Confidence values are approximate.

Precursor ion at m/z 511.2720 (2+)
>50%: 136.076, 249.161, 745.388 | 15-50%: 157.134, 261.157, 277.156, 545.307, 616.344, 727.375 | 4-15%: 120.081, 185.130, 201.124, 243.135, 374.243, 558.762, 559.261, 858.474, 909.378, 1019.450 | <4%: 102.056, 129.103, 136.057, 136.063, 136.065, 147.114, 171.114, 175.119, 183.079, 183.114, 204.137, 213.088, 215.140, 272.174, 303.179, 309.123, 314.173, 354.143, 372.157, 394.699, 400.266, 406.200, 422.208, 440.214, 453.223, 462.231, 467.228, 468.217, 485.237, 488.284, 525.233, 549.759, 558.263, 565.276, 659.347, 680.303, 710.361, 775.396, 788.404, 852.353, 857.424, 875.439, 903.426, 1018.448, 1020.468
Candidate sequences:
1. YIEAGNLGGK (prob. 99%)
PTMs: none; Elemental formula: C45H72N12O15; Monoisotopic mass: 1020.5240 Da; Mass error: +5.3 ppm; Explained intensity: 75%; Backbone bonds with an ion: 9 of 9; From protein: Putative K(+)-stimulated pyrophosphate-energized sodium pump (hppA, A0A8S0VVN1); Residues: 616-625; Protein's organism: Acididesulfobacillus acetoxydans; Precursor neutral mass: 1020.529 Da; Stretches of unproven order: none
Marked peaks: 147.114 [y1], 204.137 [y2], 261.157 [y3], 374.243 [y4], 488.284 [y5], 545.307 [y6], 616.344 [y7], 745.388 [y8], 858.474 [y9], 277.156 [b2], 406.200 [b3], 875.439 [b9], 129.103 [y1-H2O], 727.375 [y8-H2O], 857.424 [b9-H2O], 249.161 [a2], 215.140 [internal IE-CO], 243.135 [internal IE], 314.173 [internal IEA], 372.157 [internal EAGN], 102.056 [Imm-E], 136.076 [Imm-Y]
Likely interfering peptide: LGGDDFDQR/2 at m/z 511.73, with 171.114 [b2], 175.119 [y1], 303.179 [y2], 565.276 [y4], 680.303 [y5], 852.353 [y7], 909.378 [y8]

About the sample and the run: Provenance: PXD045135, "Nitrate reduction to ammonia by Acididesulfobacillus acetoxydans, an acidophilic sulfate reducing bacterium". Species sampled: Acididesulfobacillus acetoxydans. Sample conditions: strain: DSM 29876; material: cells; medium: anoxic basal medium with glycerol and yeast extract; time: mid-exponential phase; treatment: sulfate as electron acceptor (20 mM sulfate). Enzymatic digestion was performed using trypsin. Precursors were fragmented using HCD; instrument: Orbitrap Exploris 480.